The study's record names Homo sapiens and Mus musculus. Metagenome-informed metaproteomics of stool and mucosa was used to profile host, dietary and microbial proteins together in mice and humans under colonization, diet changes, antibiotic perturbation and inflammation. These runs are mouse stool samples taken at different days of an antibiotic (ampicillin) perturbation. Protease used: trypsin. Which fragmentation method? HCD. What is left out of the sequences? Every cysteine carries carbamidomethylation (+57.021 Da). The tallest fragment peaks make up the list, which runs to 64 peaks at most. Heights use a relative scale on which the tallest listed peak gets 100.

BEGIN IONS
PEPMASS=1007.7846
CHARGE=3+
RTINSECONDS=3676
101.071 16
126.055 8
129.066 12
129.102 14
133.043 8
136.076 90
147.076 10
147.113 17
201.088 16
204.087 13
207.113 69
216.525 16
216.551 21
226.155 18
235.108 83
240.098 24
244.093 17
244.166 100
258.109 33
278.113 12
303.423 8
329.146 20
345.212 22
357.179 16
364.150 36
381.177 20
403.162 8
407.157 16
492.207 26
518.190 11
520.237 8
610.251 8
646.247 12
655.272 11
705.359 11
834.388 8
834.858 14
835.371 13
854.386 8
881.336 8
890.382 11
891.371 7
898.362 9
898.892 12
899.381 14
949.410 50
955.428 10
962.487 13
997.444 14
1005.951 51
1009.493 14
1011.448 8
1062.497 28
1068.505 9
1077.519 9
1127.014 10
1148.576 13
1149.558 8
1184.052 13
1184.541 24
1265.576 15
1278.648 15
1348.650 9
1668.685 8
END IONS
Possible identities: {"YAEQYNEILTQCCAEADKESCLTPK": "very strong"}
Modifications: only the fixed ones | Molecular formula: C126H197N33O47S3 | Calculated mass: 3020.3202 Da | Intensity explained: 79% | Backbone bonds with an ion: 19 of 24 | From protein: Albumin (Alb, P07724) | Location: 181-205 | Organism: Mus musculus | Neutral mass: 3020.332 Da
Peak identities:
y_1+: 147.11
y_2+: 244.17
y_3+: 345.21
y_6+: 705.36
y_7+: 834.39
y_8+: 962.49
y_9+: 1077.52
y_10+: 1148.58
y_12+: 1348.65
y_14+: 1668.69
y_14++: 834.86
y_15++: 898.89
y_16++: 949.41
y_17++: 1005.95
y_18++: 1062.50
y_19++: 1127.01
y_20++: 1184.05
y_21++: 1265.58
b_2+: 235.11
b_3+: 364.15
b_4+: 492.21
b_5+: 655.27
b_7+: 898.36
b_8+: 1011.45
y_1-H2O+: 129.10
y_2-H2O+: 226.16
y_15-NH3++: 890.38
y_17-NH3++: 997.44
b_7-NH3+: 881.34
a_2+: 207.11
int AE: 201.09
int EQ-H2O: 240.10
int NE: 244.09
int EQ: 258.11
int YN: 278.11
int AEQ: 329.15
int NEI: 357.18
int YNE: 407.16
int YNEI: 520.24
immonium Q: 101.07
immonium C(cam): 133.04
immonium Y: 136.08